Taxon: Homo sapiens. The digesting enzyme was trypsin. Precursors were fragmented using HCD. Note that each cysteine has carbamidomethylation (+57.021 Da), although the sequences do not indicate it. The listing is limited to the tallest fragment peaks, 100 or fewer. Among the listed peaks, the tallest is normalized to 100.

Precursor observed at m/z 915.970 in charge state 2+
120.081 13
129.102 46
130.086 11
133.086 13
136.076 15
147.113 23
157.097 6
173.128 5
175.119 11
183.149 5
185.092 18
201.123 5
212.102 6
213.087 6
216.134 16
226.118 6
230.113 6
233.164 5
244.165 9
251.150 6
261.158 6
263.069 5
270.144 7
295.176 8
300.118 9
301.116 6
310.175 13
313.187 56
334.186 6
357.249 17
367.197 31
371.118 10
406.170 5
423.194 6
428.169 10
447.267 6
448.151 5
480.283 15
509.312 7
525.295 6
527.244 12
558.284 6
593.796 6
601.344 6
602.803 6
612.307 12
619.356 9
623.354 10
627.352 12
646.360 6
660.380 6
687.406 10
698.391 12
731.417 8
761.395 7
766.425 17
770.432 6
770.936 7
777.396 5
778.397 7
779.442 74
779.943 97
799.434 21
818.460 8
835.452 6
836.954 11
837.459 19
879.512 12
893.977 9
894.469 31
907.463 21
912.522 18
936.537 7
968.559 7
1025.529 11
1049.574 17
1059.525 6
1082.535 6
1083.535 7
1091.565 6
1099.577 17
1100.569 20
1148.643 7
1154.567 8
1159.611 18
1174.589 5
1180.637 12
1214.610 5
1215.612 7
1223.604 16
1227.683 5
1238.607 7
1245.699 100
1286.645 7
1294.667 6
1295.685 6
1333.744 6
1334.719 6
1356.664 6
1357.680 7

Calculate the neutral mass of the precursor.
It comes to 1829.925 Da, via (m/z − 1.00728) × 2.

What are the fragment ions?
120.081 [F immonium], 129.102 [y1-H2O], 130.086 [y1-NH3], 136.076 [Y immonium], 147.113 [y1], 295.176 [internal-PSK-H2O], 300.118 [internal-DPS], 310.175 [y2], 313.187 [internal-PSK], 334.186 [internal-PVH], 367.197 [y3], 371.118 [b3], 480.283 [y4], 509.312 [internal-PSKPV], 525.295 [y9++], 558.284 [b10-H2O++], 593.796 [b11-H2O++], 602.803 [b11++], 619.356 [internal-PVHLTA], 623.354 [y11++], 627.352 [y5], 687.406 [y12++], 698.391 [y6], 761.395 [b14++], 770.432 [y14-H2O++], 770.936 [y14-NH3++], 779.442 [y14++], 779.943 [y14++ isotope], 799.434 [y7], 836.954 [y15++], 837.459 [y15++ isotope], 907.463 [parent-NH3++], 912.522 [y8], 1049.574 [y9], 1148.643 [y10], 1227.683 [y11-H2O], 1245.699 [y11]

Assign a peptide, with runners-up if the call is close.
{"(+43.01)-DDPSKPVHLTAFLGYK": 0.99}

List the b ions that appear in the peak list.
b3, b11 and b14.